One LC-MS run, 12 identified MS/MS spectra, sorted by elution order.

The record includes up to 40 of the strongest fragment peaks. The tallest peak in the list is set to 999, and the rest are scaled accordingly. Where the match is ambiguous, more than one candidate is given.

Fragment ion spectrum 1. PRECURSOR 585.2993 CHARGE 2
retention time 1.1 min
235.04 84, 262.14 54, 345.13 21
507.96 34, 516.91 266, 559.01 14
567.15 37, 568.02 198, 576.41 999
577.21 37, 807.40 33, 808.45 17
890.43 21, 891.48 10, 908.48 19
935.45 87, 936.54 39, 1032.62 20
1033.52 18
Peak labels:
262.14 → y2 +SR
807.40 → y7
935.45 → y8 +Q
1032.62 → y9 +P
516.91 → y9++
235.04 → b2 +HP
908.48 → b8
507.96 → y9-H2O++
345.13 → b3-H2O
890.43 → b8-H2O
576.41 → prec-H2O++
808.45 → y7 isotope
936.54 → y8 isotope
First choice: HPQTLTTESR, probability 0.99
Bonds covered: 4 of 9
Order not fixed by the main ion series: T4-E8, S9-R10

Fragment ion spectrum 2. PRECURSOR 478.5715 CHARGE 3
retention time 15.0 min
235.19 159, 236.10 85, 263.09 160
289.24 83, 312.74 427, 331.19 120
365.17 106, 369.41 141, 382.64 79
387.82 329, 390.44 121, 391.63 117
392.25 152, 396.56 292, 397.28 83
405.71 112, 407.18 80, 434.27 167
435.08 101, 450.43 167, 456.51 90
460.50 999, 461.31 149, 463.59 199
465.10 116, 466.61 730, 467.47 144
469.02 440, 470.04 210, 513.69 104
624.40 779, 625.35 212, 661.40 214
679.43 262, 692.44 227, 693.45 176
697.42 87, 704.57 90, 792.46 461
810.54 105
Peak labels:
289.24 → y3 +AAK
312.74 → y6++ +FST
369.41 → y7++ +L
456.51 → y9++ +SS
697.42 → b8
810.54 → b9 +L
405.71 → b9++
434.27 → b5-H2O
624.40 → y6 or y13++
First choice: EGAHGASSLFSTAAK, probability 0.90
Bonds covered: 4 of 14
Order not fixed by the main ion series: E1-A6, F10-T12, A13-K15

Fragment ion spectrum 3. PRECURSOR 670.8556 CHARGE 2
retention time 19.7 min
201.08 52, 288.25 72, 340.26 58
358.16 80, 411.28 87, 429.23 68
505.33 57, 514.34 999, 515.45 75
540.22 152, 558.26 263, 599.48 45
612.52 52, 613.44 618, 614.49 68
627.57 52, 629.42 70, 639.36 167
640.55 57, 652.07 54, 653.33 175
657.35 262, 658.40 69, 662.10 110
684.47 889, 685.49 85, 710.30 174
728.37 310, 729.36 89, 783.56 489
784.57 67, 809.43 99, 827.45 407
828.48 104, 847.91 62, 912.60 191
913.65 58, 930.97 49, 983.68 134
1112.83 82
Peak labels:
514.34 → y6
613.44 → y7 +V
684.47 → y8 +A
783.56 → y9 +V
912.60 → y10 +E
983.68 → y11 +A
1112.83 → y12 +E
358.16 → b3 +EVE
429.23 → b4 +A
558.26 → b5 +E
657.35 → b6 +V
728.37 → b7 +A
827.45 → b8 +V
340.26 → b3-H2O
411.28 → b4-H2O
540.22 → b5-H2O
639.36 → b6-H2O
710.30 → b7-H2O
809.43 → b8-H2O
629.42 → a6
662.10 → prec-H2O++
515.45 → y6 isotope
614.49 → y7 isotope
640.55 → b6-H2O isotope
658.40 → b6 isotope
685.49 → y8 isotope
729.36 → b7 isotope
784.57 → y9 isotope
828.48 → b8 isotope
913.65 → y10 isotope
First choice: EVEAEVAVPAAGAK, probability 0.99
Bonds covered: 7 of 13
Order not fixed by the main ion series: E1-V2, P9-K14

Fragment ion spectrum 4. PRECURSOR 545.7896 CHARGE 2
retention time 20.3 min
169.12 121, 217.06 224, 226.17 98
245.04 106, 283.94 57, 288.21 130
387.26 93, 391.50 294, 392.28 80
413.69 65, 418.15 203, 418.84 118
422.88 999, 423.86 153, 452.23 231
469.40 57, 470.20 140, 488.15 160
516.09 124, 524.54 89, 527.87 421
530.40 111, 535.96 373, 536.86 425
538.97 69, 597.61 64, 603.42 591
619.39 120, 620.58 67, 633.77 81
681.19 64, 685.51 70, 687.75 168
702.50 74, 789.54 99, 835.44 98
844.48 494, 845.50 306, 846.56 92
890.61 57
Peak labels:
288.21 → y2 +LR
387.26 → y3 +V
516.09 → y4 +E
603.42 → y5 +S
702.50 → y6 +V
789.54 → y7 +S
890.61 → y8 +T
488.15 → b5
685.51 → y6-NH3
283.94 → b3-H2O
470.20 → b5-H2O
536.86 → prec-H2O++
First choice: EATSVSEVLR, probability 0.99
Bonds covered: 7 of 9
Order not fixed by the main ion series: E1-A2, L9-R10

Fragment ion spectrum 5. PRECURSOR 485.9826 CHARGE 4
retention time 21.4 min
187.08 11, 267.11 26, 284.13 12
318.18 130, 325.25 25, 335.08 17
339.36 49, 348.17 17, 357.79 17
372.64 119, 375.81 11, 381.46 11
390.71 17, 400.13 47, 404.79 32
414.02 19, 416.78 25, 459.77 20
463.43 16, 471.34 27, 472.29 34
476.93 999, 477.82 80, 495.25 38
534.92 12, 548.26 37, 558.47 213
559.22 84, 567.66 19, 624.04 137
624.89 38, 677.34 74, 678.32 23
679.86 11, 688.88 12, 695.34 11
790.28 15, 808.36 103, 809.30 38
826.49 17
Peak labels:
476.93 → y9++
558.47 → y10++ +Y
372.64 → y10+++
624.04 → y11++ +M
495.25 → b8++
548.26 → b5-H2O
677.34 → b6-H2O
808.36 → b7-H2O
318.18 → y2-NH3 or y9+++
678.32 → b6-H2O isotope
809.30 → b7-H2O isotope
First choice: ELHSVEMYPGHGGVIC(cam)R, probability 0.90
Bonds covered: 3 of 16
Order not fixed by the main ion series: E1-E6, P9-R17

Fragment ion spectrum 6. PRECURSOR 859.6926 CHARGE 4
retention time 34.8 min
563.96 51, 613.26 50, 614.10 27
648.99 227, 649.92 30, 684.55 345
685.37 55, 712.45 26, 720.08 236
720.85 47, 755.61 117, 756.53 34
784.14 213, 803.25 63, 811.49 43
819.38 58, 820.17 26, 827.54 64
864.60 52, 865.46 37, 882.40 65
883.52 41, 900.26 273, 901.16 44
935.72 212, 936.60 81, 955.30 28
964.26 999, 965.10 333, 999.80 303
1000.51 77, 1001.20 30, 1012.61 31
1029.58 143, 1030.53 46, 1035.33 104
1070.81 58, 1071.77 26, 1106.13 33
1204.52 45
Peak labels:
827.54 → y7
900.26 → y18++
935.72 → y19++ +A
964.26 → y20++ +G
999.80 → y21++ +A
1035.33 → y22++ +A
1070.81 → y23++ +A
1106.13 → y24++ +A
811.49 → b12
882.40 → b13 +A
1029.58 → b14 +F
648.99 → b17++ +PVA
720.08 → b19++ +AA
755.61 → b20++ +A
784.14 → b21++ +G
684.55 → b18++ or y22-H2O+++
883.52 → b13 isotope
1030.53 → b14 isotope
First choice: GLGGGGGGGAAVAFPVAAAAGAAPSGASATEAEPPKTEKK, probability 0.90
Bonds covered: 11 of 39
Order not fixed by the main ion series: G1-V12, P15-V16, A23-E33, P34-K40

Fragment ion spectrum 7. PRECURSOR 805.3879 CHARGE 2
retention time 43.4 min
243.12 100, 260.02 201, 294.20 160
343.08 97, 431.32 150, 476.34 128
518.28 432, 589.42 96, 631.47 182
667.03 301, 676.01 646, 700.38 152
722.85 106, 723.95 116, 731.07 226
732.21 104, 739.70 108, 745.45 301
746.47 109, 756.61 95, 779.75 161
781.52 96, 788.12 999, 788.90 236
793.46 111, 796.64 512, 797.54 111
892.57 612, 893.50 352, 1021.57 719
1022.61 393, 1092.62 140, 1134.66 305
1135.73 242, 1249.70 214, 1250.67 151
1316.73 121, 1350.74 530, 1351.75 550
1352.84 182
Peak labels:
294.20 → y2 +FK
431.32 → y3 +H
518.28 → y4 +S
631.47 → y5 +L
745.45 → y6 +N
892.57 → y7 +F
1021.57 → y8 +E
1134.66 → y9 +L
1249.70 → y10 +D
1350.74 → y11 +T
676.01 → y11++
260.02 → b2 +MQ
476.34 → b4 +TD
589.42 → b5 +L
1092.62 → b9
1316.73 → b11 +SH
667.03 → y11-H2O++
731.07 → y12-H2O++
243.12 → b2-NH3
343.08 → b3-H2O
700.38 → b6-H2O
796.64 → prec-H2O++
746.47 → y6 isotope
893.50 → y7 isotope
1022.61 → y8 isotope
1135.73 → y9 isotope
1250.67 → y10 isotope
1351.75 → y11 isotope
First choice: MQTDLEFNLSHFK, probability 0.99
Bonds covered: 10 of 12
Order not fixed by the main ion series: M1-Q2, F12-K13

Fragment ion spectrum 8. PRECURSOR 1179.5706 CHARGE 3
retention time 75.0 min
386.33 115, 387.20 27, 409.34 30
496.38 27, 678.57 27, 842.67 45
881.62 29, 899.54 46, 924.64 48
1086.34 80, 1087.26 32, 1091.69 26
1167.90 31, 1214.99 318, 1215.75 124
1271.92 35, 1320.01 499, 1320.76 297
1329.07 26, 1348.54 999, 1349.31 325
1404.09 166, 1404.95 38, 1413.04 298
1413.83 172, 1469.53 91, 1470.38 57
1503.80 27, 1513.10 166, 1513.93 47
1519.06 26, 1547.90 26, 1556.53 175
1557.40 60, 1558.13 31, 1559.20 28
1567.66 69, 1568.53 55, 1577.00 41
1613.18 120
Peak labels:
386.33 → y3 +PNR
924.64 → y7
1086.34 → y18++
1214.99 → y20++ +PC(cam)
1320.01 → y22++ +PL
1348.54 → y23++ +G
1413.04 → y24++ +E
1469.53 → y25++ +L
1513.10 → y26++ +S
1556.53 → y27++ +S
1613.18 → y28++ +L
842.67 → b8
899.54 → b9 +G
1519.06 → b27++
1503.80 → y26-H2O++
409.34 → b4-NH3
496.38 → b5-NH3
881.62 → b9-H2O
1091.69 → b11-H2O
1404.09 → y24-H2O++ or y24-NH3++
387.20 → y3 isotope
First choice: QALLSSLEGPLPC(cam)PAAEDESLYRDYLFDPNR, probability 0.90
Bonds covered: 12 of 30
Order not fixed by the main ion series: Q1-L3, P10-L11, P12-C13, P14-D24, Y25-F27, P29-R31

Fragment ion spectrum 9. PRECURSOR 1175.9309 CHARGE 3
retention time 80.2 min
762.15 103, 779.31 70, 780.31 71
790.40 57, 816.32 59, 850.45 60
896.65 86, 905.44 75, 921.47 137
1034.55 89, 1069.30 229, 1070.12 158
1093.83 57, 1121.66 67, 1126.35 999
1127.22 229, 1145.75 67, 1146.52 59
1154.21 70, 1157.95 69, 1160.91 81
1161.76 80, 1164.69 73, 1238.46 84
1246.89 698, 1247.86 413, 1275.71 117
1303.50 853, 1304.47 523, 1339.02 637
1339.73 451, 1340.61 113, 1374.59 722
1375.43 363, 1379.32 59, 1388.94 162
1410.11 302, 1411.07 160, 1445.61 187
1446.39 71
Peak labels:
1160.91 → y9
1069.30 → y18++
1126.35 → y19++ +N
1246.89 → y21++ +QL
1303.50 → y22++ +L
1339.02 → y23++ +A
1374.59 → y24++ +A
1410.11 → y25++ +A
1445.61 → y26++ +A
779.31 → b7
850.45 → b8 +A
921.47 → b9 +A
1034.55 → b10 +L
1275.71 → b12 +QL
896.65 → b17++
First choice: FNMDEAAAALQLNPAYAAALYRPLNYTFHIR, probability 0.90
Bonds covered: 10 of 30
Order not fixed by the main ion series: F1-E5, Q11-L12, P14-A17, A18-R22, P23-R31

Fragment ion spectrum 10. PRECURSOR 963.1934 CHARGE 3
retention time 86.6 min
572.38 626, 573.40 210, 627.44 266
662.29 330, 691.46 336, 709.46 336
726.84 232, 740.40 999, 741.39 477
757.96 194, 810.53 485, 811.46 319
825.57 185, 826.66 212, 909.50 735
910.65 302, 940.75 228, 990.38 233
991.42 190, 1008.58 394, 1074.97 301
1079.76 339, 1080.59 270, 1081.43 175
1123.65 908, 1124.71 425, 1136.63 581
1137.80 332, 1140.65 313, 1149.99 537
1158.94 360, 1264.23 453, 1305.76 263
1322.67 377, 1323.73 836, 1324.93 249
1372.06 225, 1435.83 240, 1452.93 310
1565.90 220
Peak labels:
572.38 → y5
709.46 → y6 +H
810.53 → y7 +T
909.50 → y8 +V
1008.58 → y9 +V
1123.65 → y10 +D
1323.73 → y12 +SL
662.29 → y12++
1452.93 → y13 +E
726.84 → y13++
1565.90 → y14 +I
1074.97 → y19++
627.44 → b5
740.40 → b6 +L
1079.76 → b9 +PLE
1136.63 → b10 +G
1322.67 → b11 +W
1435.83 → b12 +I
826.66 → b14++ +ES
940.75 → b16++ +LD
990.38 → b17++ +V
1158.94 → b20++ +VTH
573.40 → y5 isotope
741.39 → b6 isotope
811.46 → y7 isotope
910.65 → y8 isotope
1080.59 → b9 isotope
1124.71 → y10 isotope
1137.80 → b10 isotope
First choice: ERVELLPLEGWIESLDVVTHPLTNK, probability 0.99
Bonds covered: 14 of 24
Order not fixed by the main ion series: E1-L5, P7-E9, P21-K25

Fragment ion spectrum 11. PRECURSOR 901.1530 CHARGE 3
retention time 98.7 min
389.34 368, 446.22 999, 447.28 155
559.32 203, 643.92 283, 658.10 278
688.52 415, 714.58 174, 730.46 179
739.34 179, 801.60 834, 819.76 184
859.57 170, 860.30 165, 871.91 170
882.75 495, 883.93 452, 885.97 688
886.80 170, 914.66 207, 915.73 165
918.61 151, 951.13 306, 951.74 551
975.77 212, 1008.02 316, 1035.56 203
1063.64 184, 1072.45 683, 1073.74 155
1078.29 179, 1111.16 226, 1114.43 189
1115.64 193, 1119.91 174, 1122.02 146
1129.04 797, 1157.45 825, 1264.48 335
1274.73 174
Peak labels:
389.34 → y3 +ITR
446.22 → y4 +G
559.32 → y5 +L
688.52 → y6 +E
801.60 → y7 +L
914.66 → y8 +L
1114.43 → y10 +EA
1274.73 → y11 +C(cam)
871.91 → y15++
658.10 → b12++
714.58 → b13++ +I
951.13 → b17++
1129.04 → b20++ +LEL
1157.45 → b21++ +G
1264.48 → b23++ +IT
1072.45 → b10 or b19++
447.28 → y4 isotope
First choice: MLDASTRPSLELIC(cam)EALLELGITR, probability 0.90
Bonds covered: 11 of 23
Order not fixed by the main ion series: M1-S9, L10-L12, E15-A16, I22-T23

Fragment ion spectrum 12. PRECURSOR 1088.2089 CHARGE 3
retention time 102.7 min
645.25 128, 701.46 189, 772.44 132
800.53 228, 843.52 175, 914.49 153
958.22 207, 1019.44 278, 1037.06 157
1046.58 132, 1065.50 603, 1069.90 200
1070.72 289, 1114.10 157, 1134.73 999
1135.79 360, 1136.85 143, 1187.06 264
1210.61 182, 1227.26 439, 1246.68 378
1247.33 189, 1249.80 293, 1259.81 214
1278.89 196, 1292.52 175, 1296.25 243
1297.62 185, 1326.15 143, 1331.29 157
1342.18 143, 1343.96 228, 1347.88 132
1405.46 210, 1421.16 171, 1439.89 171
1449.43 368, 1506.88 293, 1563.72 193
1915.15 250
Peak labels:
1134.73 → y10
1249.80 → y11 +D
1331.29 → y25++
1563.72 → y29++
772.44 → b7
843.52 → b8 +A
914.49 → b9 +A
701.46 → b14++
1065.50 → b20++
1135.79 → y10 isotope
First choice: HDDSFAVAATLVSSLVREDDPSELLMAFAR, probability 0.90
Bonds covered: 8 of 29
Order not fixed by the main ion series: D2-F5, A6-V7, T10-S14, L15-D19, P21-R30

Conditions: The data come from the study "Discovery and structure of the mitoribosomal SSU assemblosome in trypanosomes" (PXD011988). Source organism: Trypanosoma brucei brucei TREU927. For digestion, trypsin was used. Measured on LTQ Orbitrap Elite. Fragment tolerance: 0.5 m/z.